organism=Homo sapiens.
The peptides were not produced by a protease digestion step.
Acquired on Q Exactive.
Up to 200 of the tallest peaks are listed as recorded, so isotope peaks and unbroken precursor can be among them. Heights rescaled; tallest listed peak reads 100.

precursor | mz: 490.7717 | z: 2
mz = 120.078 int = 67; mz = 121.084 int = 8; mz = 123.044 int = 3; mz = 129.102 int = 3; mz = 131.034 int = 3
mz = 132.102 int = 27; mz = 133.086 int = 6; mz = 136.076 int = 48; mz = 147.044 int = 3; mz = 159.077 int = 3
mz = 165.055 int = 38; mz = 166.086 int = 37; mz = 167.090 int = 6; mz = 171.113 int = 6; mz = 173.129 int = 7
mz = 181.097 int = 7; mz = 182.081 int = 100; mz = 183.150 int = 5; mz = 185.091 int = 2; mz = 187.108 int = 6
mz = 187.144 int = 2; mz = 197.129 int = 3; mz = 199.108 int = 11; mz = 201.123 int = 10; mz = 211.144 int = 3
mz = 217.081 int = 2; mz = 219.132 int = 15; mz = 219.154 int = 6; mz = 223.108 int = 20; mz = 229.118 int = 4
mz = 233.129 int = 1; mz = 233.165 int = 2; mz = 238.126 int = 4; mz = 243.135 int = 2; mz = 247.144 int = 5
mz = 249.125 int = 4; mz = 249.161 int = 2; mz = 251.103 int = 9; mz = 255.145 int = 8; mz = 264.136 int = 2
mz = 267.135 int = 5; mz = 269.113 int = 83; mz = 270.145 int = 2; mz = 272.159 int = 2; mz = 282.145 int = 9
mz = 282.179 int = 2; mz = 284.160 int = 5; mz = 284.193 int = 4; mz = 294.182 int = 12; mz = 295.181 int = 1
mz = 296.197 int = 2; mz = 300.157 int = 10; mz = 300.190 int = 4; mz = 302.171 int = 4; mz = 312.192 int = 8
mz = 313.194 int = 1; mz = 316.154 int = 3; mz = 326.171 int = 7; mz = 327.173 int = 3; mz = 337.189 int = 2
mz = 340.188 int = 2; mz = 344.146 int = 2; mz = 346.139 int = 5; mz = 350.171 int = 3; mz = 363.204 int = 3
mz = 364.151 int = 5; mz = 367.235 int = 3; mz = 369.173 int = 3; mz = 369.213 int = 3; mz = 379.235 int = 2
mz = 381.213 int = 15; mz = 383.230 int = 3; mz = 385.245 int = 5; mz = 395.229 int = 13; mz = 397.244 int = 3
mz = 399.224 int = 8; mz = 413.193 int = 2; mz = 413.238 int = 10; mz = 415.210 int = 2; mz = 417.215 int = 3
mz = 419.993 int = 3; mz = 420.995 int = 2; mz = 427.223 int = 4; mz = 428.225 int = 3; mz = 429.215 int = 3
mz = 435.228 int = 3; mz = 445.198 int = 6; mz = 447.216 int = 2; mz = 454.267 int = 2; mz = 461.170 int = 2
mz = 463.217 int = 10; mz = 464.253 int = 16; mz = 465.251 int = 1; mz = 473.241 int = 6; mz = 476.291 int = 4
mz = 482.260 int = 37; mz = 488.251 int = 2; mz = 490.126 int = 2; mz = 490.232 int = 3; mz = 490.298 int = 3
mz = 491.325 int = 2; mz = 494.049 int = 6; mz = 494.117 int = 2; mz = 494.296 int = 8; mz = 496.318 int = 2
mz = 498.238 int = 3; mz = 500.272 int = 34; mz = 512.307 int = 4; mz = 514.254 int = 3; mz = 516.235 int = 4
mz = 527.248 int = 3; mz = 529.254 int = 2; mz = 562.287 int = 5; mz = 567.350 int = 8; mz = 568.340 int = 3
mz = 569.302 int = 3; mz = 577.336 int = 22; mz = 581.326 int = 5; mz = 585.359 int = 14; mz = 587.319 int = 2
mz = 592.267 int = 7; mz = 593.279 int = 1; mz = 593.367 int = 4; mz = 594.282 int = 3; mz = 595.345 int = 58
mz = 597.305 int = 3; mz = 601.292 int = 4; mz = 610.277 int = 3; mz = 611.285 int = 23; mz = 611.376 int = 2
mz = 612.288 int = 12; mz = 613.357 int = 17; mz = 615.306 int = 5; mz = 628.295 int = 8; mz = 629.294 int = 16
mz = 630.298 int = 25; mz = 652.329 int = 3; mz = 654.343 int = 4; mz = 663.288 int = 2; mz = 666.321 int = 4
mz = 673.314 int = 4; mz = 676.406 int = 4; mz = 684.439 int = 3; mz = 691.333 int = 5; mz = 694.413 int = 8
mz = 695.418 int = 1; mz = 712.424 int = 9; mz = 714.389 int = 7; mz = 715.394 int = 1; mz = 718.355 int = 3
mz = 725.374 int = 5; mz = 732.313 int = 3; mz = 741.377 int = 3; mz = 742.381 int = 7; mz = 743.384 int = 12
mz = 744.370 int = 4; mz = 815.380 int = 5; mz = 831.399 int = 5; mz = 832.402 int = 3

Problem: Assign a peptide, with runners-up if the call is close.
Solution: TPTISIVSY
ID confidence: 0.99

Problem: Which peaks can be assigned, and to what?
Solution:
ion	m/z
imm. Y	136.076
a2+	171.113
IS-CO internal	173.129
b2-H2O+	181.097
y1+	182.081
VS internal	187.108
b2+	199.108
IS internal	201.123
y2-H2O+	251.103
y2+	269.113
a3+	272.159
b3-H2O+	282.145
TIS-H2O internal	284.160
b3+	300.157
SIV internal	300.190
TIS internal	302.171
y3-H2O+	350.171
a4+	385.245
b4-H2O+	395.229
PTIS internal	399.224
b4+	413.238
precursor-NH3++	482.260
b5+	500.272
PTISI internal	512.307
a6+	585.359
b6-H2O+	595.345
PTISIV internal	611.376
b6+	613.357
b7-H2O+	694.413
b7-H2O+ 13C	695.418
b7+	712.424
Likely interfering peptide: TPIDSNIAF, charge 2, m/z 489.25; its peaks: y1+ 166.086, b3+ 312.192, b4+ 427.223, y4+ 464.253, b5+ 514.254, b6+ 628.295, b7+ 741.377